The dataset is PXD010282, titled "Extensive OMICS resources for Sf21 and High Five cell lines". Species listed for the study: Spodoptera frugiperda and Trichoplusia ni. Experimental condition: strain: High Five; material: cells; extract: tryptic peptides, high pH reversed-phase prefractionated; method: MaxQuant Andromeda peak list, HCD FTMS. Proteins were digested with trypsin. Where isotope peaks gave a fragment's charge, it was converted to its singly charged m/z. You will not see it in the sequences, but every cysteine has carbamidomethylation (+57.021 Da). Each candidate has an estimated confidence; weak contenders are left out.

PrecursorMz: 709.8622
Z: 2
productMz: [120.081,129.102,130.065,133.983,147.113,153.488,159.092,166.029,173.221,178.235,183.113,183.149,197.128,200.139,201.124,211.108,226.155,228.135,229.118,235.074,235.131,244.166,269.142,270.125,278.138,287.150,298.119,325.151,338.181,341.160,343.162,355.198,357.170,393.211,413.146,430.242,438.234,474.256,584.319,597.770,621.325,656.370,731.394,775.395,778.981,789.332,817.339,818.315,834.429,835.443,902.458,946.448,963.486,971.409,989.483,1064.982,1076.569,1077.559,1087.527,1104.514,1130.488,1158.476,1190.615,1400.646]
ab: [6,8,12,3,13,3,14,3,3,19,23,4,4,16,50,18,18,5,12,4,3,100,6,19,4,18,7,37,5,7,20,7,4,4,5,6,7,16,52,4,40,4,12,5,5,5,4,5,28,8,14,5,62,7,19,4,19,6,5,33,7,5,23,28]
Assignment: EVNLENVFTEPK
Confidence: firm
Alternative assignments: none
Error: +0.7 ppm
Bonds covered: 8 of 11
Neutral mass: 1417.710 Da
Stretches of unproven order: E1-V2, N6-V7, T9-E10
Matched peaks: 120.08 [imm F], 129.10 [y1-H2O], 147.11 [y1], 200.14 [NL-CO internal], 201.12 [a2], 211.11 [b2-H2O], 226.16 [y2-H2O], 228.14 [NL internal], 229.12 [b2], 244.17 [y2], 325.15 [b3-H2O], 343.16 [b3], 355.20 [y3-H2O], 438.23 [b4-H2O], 474.26 [y4], 621.33 [y5], 834.43 [y7], 946.45 [y8-NH3], 963.49 [y8], 1076.57 [y9], 1190.62 [y10]